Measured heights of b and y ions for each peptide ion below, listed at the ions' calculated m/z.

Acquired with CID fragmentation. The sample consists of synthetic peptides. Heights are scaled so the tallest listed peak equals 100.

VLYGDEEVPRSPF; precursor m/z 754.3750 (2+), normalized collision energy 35
  263.139;4 = y2
  350.171;2 = y3
  506.272;3 = y4
  548.271;2 = b5
  603.325;100 = y5
  623.309;2 = b11++
  648.299;29 = y11++
  671.836;4 = b12++
  677.314;2 = b6
  702.393;11 = y6
  704.841;3 = y12++
  806.357;8 = b7
  831.436;6 = y7
  905.425;55 = b8
  960.479;5 = y8
  1002.478;2 = b9
  1075.505;3 = y9
  1132.527;7 = y10
  1158.579;3 = b10
  1245.611;8 = b11
  1295.590;5 = y11

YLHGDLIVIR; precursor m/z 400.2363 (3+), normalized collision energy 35
  175.119;2 = y1
  194.139;11 = y3++
  250.681;8 = y4++
  288.203;23 = y2
  293.635;1 = b5++
  350.177;6 = b6++
  387.271;97 = y3
  393.248;100 = y7++
  406.719;6 = b7++
  414.214;2 = b3
  456.253;9 = b8++
  461.777;1 = y8++
  500.355;7 = y4
  586.262;2 = b5
  699.346;25 = b6
  812.430;10 = b7

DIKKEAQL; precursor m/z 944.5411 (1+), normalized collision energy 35
  357.213;2 = b3
  485.308;11 = b4
  588.335;45 = y5
  614.351;29 = b5
  685.388;50 = b6
  716.430;26 = y6
  813.446;100 = b7
  829.514;45 = y7

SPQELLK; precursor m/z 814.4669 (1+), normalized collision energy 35
  260.197;3 = y2
  313.151;6 = b3
  373.281;14 = y3
  442.193;42 = b4
  502.324;39 = y4
  555.277;100 = b5
  630.382;24 = y5
  668.361;78 = b6
  727.435;8 = y6

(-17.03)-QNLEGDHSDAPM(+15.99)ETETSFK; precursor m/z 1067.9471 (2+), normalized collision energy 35
  339.166;2 = b3
  381.213;6 = y3
  468.209;2 = b4
  482.261;16 = y4
  611.304;7 = y5
  712.351;21 = y6
  748.322;25 = y13++
  762.799;3 = b14++
  777.316;29 = b7
  805.836;4 = y14++
  827.320;2 = b15++
  834.346;26 = y15++
  841.394;10 = y7
  864.348;18 = b8
  877.844;1 = b16++
  898.868;3 = y16++
  921.360;2 = b17++
  955.410;5 = y17++
  979.375;86 = b9
  988.429;3 = y8
  994.894;2 = b18++
  1050.412;100 = b10
  1085.482;44 = y9
  1147.465;3 = b11
  1156.519;49 = y10
  1271.546;16 = y11
  1294.500;22 = b12
  1358.578;29 = y12
  1423.543;10 = b13
  1495.637;4 = y13
  1524.591;3 = b14
  1653.633;7 = b15
  1667.685;2 = y15
  1754.681;3 = b16
  1841.713;2 = b17
  1988.781;2 = b18

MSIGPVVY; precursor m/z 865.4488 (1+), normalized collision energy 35
  281.150;3 = y2
  389.185;1 = b4
  477.271;34 = y4
  534.292;37 = y5
  585.307;24 = b6
  647.376;62 = y6
  684.375;100 = b7
  734.408;8 = y7

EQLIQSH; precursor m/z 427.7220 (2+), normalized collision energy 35
  156.077;4 = y1
  242.629;1 = y4++
  243.109;26 = y2
  258.108;4 = b2
  299.171;5 = y5++
  363.201;2 = y6++
  371.193;100 = b3
  484.277;36 = b4
  597.336;23 = y5
  612.335;1 = b5

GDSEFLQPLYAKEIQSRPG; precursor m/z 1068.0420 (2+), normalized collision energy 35
  416.225;2 = y4
  536.199;2 = b5
  544.284;4 = y5
  631.349;4 = y11++
  649.283;4 = b6
  657.368;7 = y6
  679.875;4 = y12++
  743.904;1 = y13++
  777.341;4 = b7
  786.410;11 = y7
  800.446;4 = y14++
  874.394;11 = b8
  914.505;9 = y8
  982.018;57 = y17++
  985.543;17 = y9
  987.478;2 = b9
  1030.526;1 = b18++
  1148.606;12 = y10
  1150.542;4 = b10
  1221.579;2 = b11
  1261.690;4 = y11
  1358.743;100 = y12
  1478.716;3 = b13
  1486.801;13 = y13
  1591.800;3 = b14
  1599.885;3 = y14
  1719.859;2 = b15

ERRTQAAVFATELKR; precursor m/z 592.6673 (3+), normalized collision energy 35
  175.119;9 = y1
  221.630;2 = b3++
  272.154;2 = b4++
  286.151;2 = b2
  303.214;2 = y2
  323.698;2 = y5++
  336.183;3 = b5++
  359.216;2 = y6++
  371.701;4 = b6++
  407.220;6 = b7++
  416.298;17 = y3
  432.751;4 = y7++
  456.754;8 = b8++
  482.285;3 = y8++
  517.803;1 = y9++
  530.288;9 = b9++
  543.300;10 = b4
  545.341;5 = y4
  553.322;3 = y10++
  565.807;7 = b10++
  616.331;9 = b11++
  617.351;3 = y11++
  646.388;15 = y5
  667.875;2 = y12++
  680.852;29 = b12++
  717.425;17 = y6
  737.394;20 = b13++
  745.926;7 = y13++
  801.442;100 = b14++
  813.433;2 = b7
  864.494;25 = y7
  912.501;1 = b8
  963.562;6 = y8
  1034.599;4 = y9
  1105.636;1 = y10